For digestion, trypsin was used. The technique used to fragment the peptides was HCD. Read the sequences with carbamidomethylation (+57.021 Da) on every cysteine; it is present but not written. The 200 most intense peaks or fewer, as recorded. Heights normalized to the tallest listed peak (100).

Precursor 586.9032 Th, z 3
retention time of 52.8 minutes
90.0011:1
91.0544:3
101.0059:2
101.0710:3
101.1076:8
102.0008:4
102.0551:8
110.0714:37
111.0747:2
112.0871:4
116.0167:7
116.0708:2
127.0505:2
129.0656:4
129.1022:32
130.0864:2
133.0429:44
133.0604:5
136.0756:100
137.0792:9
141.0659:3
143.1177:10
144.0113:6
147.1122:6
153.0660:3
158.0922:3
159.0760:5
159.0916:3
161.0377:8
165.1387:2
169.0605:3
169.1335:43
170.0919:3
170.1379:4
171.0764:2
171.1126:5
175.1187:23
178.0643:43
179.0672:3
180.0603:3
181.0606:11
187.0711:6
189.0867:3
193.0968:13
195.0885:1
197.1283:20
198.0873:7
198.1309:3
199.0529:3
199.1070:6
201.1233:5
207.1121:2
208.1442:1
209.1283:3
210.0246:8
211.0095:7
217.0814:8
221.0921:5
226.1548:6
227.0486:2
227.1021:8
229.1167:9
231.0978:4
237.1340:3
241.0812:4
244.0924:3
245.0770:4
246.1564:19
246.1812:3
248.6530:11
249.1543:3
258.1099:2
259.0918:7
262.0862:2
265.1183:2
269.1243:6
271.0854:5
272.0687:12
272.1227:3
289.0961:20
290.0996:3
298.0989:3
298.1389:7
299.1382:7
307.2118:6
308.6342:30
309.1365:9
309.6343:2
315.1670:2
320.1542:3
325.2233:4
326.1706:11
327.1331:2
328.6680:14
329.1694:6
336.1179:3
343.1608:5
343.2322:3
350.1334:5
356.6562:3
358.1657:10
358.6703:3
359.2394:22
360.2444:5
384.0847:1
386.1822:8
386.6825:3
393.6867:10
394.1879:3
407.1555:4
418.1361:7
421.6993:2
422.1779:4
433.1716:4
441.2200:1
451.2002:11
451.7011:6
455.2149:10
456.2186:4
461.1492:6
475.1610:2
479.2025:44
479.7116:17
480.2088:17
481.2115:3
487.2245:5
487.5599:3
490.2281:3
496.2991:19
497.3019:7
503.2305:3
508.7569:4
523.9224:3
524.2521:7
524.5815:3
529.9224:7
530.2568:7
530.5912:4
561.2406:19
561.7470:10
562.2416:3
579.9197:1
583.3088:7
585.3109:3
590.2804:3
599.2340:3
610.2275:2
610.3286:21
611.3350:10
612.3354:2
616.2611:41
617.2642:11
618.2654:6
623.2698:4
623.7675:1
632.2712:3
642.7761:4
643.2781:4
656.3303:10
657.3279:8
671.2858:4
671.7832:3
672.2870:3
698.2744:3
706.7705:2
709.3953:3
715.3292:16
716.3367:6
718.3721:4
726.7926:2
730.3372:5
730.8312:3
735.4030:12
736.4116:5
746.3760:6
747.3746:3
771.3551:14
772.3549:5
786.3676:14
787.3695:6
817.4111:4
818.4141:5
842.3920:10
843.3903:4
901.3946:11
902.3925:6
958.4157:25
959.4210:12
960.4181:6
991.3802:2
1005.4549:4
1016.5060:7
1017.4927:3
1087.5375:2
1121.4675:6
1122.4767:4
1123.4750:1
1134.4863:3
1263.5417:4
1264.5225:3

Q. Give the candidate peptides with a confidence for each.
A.
1. CQEGYYGN[+0.9840]AVHGSCR, probability 0.99

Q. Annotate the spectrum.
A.
  101.07 imm Q
  102.06 imm E
  110.07 imm H
  111.07 imm H 13C
  112.09 imm R-NH3
  133.04 a1
  136.08 imm Y
  137.08 imm Y 13C
  143.12 int(AV-CO)
  158.09 y1-NH3
  159.08 int(EG-CO)
  169.06 int(EG-H2O)
  171.11 int(AV)
  175.12 y1
  187.07 int(EG)
  193.10 int(GY-CO)
  195.09 int(HG)
  221.09 int(GY)
  231.10 y4-H2O++
  237.13 int(VH)
  244.09 int(GN[+0.9840]A)
  258.11 int(QE)
  271.09 b2-H2O
  272.07 b2-NH3
  289.10 b2
  290.10 b2 13C
  299.14 int(YY-CO)
  308.63 y5++
  309.14 y5++ 13C
  327.13 int(YY)
  336.12 int(YGN[+0.9840])
  343.16 int(GN[+0.9840]AV)
  350.13 int(EGY)
  358.17 y6++
  358.67 y6++ 13C
  393.69 y7++
  394.19 y7++ 13C
  407.16 int(YGN[+0.9840]A)
  418.14 b3
  422.18 y3
  451.20 y8++
  451.70 y8++ 13C
  475.16 b4
  479.20 y4
  479.71 y9++
  480.21 y9++ 13C
  561.24 y10++
  561.75 y10++ 13C
  599.23 y5-NH3
  616.26 y5
  617.26 y5 13C
  618.27 y5 13C2
  642.78 y11++
  643.28 y11++ 13C
  671.29 y12++
  671.78 y12++ 13C
  672.29 y12++ 13C2
  715.33 y6
  716.34 y6 13C
  786.37 y7
  787.37 y7 13C
  901.39 y8
  902.39 y8 13C
  958.42 y9
  959.42 y9 13C
  960.42 y9 13C2
  1121.47 y10
  1122.48 y10 13C
  1123.48 y10 13C2

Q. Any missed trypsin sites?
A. No, none.